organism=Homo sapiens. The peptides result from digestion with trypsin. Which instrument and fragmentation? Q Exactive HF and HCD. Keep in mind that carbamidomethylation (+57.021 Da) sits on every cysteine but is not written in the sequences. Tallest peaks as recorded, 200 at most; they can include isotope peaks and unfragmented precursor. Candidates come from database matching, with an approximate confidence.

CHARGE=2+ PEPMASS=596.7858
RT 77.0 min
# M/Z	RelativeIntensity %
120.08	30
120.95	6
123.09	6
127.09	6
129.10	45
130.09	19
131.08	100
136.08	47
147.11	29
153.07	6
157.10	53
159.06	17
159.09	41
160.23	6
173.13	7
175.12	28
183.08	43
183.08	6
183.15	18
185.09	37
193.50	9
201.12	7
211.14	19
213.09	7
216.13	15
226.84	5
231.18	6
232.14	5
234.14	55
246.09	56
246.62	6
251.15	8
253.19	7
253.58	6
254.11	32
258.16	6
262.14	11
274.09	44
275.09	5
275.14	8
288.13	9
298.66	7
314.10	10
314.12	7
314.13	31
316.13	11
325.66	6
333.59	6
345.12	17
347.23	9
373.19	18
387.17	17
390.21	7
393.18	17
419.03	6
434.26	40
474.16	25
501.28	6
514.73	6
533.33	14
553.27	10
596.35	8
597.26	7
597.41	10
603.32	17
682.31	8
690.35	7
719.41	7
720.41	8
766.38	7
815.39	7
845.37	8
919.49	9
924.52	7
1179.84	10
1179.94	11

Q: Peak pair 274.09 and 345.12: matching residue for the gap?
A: Observed difference: 71.03. Matching residue: alanine (A). Residue mass: 71.04.

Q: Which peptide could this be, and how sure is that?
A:
#1 (+26.02)-SCAEWVSLSK (90%)

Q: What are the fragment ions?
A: 129.10 [y1-H2O]; 130.09 [y1-NH3]; 147.11 [y1]; 159.09 [W immonium]; 216.13 [y2-H2O]; 234.14 [y2]; 246.09 [a2]; 258.16 [y5-H2O^2]; 274.09 [b2]; 275.09 [b2+i]; 345.12 [b3]; 347.23 [y3]; 373.19 [int WVS]; 387.17 [int AEW]; 434.26 [y4]; 474.16 [b4]; 533.33 [y5]; 719.41 [y6]; 919.49 [y8]

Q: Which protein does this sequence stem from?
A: ATP synthase peripheral stalk subunit d, mitochondrial (ATP5PD, O75947), residues 100 to 109.

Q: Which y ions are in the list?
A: y1, y2, y3, y4, y5, y6 and y8.